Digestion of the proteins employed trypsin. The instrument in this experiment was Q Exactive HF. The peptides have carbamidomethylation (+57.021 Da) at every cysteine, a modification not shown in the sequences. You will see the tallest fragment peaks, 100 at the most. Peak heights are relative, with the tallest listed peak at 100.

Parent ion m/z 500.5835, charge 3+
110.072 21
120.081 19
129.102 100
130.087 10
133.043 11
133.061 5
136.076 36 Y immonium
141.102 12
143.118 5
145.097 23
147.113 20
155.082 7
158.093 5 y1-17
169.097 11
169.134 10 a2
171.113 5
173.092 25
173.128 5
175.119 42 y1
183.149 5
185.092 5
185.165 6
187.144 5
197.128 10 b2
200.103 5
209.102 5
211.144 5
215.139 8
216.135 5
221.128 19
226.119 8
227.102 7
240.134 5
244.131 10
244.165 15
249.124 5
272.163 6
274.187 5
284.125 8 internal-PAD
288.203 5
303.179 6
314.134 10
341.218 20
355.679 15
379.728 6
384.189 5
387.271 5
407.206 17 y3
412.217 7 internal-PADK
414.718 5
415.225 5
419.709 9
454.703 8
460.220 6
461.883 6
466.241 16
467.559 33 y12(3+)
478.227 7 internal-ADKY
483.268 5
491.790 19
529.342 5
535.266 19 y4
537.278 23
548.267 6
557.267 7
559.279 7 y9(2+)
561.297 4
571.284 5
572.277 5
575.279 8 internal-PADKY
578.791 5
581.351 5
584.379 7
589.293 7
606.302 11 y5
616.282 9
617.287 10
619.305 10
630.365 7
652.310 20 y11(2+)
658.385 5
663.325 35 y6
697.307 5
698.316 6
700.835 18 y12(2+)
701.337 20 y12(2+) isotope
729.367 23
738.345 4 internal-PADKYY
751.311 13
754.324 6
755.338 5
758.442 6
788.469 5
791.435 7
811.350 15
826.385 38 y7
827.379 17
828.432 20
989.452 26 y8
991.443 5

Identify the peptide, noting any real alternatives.
VPADKYYGAQTMR, 99%
Likely also present: KFPESPGGCAYQR (3+), giving 303.179 y2, 466.241 y3, 537.278 y4, 697.307 y5, 811.350 y7